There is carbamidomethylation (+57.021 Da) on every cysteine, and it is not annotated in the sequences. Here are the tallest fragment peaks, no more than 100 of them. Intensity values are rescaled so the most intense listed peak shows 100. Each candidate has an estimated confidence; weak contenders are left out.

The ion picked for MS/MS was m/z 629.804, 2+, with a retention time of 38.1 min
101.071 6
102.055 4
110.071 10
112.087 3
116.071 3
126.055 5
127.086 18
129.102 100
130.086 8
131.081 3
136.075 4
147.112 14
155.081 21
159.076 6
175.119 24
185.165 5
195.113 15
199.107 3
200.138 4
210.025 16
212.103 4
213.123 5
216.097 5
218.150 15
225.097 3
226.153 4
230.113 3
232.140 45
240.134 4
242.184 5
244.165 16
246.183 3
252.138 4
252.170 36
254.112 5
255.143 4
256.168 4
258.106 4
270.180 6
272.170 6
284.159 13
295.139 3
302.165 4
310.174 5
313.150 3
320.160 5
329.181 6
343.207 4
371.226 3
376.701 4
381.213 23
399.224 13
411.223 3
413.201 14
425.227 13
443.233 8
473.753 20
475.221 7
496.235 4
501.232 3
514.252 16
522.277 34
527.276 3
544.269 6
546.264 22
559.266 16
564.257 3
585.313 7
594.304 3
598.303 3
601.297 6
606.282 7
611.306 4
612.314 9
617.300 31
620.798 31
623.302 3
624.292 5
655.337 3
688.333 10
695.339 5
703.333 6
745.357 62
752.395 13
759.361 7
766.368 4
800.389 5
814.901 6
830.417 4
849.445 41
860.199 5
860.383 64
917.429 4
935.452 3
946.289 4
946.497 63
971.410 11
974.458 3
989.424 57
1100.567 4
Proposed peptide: [+27.9949]-IKEDGAAAQDGR
Assignment confidence: 90%
Calculated monoisotopic mass: 1257.5949 Da
Explained intensity: 43%
Bonds covered: 10 of 11
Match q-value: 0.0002
Residues the ladder does not order: Q9-D10
Peak assignments:
m/z 175.119: y1+
m/z 232.140: y2+
m/z 475.221: y4+
m/z 546.264: y5+
m/z 617.300: y6+
m/z 688.333: y7+
m/z 745.357: y8+
m/z 860.383: y9+
m/z 989.424: y10+
m/z 559.266: y11++
m/z 270.180: b2+
m/z 399.224: b3+
m/z 514.252: b4+
m/z 971.410: y10-H2O+
m/z 252.170: b2-H2O+
m/z 381.213: b3-H2O+
m/z 496.235: b4-H2O+
m/z 624.292: b6-H2O+
m/z 313.150: b6-NH3++
m/z 695.339: b7-H2O+
m/z 766.368: b8-H2O+
m/z 242.184: a2+
m/z 371.226: a3+
m/z 620.798: p-H2O++
m/z 101.071: Imm-Q
m/z 102.055: Imm-E
m/z 112.087: Imm-R-NH3

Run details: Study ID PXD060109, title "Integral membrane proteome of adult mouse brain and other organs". The sample material stems from Mus musculus. Conditions of this sample: genotype: wild type; material: spleen; extract: integral membrane fraction (carbonate-extracted); time: adult. Digested with trypsin.